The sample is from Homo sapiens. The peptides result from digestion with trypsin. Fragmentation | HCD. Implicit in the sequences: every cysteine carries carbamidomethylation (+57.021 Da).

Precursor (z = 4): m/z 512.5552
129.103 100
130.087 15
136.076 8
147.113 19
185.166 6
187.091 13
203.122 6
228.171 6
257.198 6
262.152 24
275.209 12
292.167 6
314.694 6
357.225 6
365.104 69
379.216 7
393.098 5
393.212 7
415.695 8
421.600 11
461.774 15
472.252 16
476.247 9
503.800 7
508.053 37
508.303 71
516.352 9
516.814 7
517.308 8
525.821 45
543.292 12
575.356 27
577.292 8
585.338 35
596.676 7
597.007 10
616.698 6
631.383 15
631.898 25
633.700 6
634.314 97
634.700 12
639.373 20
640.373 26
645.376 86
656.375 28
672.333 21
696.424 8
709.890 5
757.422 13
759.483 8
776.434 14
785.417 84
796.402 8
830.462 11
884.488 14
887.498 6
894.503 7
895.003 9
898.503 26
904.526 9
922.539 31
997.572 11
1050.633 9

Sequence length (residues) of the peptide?
17 residues.

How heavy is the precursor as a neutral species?
Mass (neutral) 2046.192 Da, computed as (m/z − 1.00728) × 4.

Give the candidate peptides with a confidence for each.
* ISRLDAELVKYKDQIKK	0.99

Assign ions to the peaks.
147.11 y1 +K
275.21 y2 +K
516.35 y4 +QI
631.38 y5 +D
759.48 y6 +K
922.54 y7 +Y
461.77 y7++
1050.63 y8 +K
525.82 y8++
575.36 y9++ +V
631.90 y10++ +L
421.60 y10+++
696.42 y11++ +E
645.38 y16+++
357.23 b3 +ISR
585.34 b5 +LD
656.38 b6 +A
785.42 b7 +E
393.21 b7++
898.50 b8 +L
997.57 b9 +V
830.46 b14++
129.10 y1-H2O
130.09 y1-NH3
257.20 y2-H2O
904.53 y7-H2O
516.81 y8-H2O++
517.31 y8-NH3++
757.42 b13-H2O++
508.05 p-H2O++++
508.30 p-NH3++++
228.17 internal VK
292.17 internal KY
472.25 internal SRLD
136.08 imm. Y